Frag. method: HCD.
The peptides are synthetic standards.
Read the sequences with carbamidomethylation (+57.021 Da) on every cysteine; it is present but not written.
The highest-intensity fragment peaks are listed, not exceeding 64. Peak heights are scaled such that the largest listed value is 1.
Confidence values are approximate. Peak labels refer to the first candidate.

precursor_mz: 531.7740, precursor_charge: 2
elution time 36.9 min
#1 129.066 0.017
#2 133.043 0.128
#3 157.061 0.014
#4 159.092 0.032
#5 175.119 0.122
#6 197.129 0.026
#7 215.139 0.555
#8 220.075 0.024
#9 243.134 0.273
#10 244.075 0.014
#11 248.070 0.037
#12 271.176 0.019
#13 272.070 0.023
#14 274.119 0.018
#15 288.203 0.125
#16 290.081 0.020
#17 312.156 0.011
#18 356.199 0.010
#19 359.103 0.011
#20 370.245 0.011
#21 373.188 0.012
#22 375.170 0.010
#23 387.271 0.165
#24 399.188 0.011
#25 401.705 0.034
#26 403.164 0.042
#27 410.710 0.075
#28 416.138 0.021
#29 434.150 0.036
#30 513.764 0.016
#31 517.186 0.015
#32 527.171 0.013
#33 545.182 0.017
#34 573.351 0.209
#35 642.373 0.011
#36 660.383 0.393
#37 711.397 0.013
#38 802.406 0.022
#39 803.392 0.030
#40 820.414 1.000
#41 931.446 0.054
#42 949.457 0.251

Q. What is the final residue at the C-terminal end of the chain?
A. Arginine, R.

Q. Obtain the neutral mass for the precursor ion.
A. 1061.533 Da, which is the difference m/z − 1.00728 multiplied by 2.

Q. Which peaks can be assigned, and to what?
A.
- y6, 820.41
- a2, 215.14
- y5, 660.38
- b2, 243.13
- y7, 949.46
- y4, 573.35
- y3, 387.27
- immonium C(cam), 133.04
- y2, 288.20
- y1, 175.12
- y6^2+, 410.71
- y7-H2O, 931.45
- b3, 403.16
- internal CS, 248.07
- internal CSW, 434.15
- y6-H2O^2+, 401.71
- immonium W, 159.09
- y6-NH3, 803.39
- internal CS-CO, 220.08
- internal EC-H2O, 272.07
- y6-H2O, 802.41
- internal CSW-H2O, 416.14
- internal EC, 290.08
- y2-NH3, 271.18
- internal SW, 274.12
- internal SWV, 373.19
- y3-NH3, 370.25
- y5-H2O, 642.37
- a3, 375.17

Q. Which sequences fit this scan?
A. LECSWVLR - 99%

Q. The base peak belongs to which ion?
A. The ion y6 accounts for m/z 820.414: the last 6 residues (CSWVLR), charge 1+.

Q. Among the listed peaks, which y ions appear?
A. y1, y2, y3, y4, y5, y6 and y7.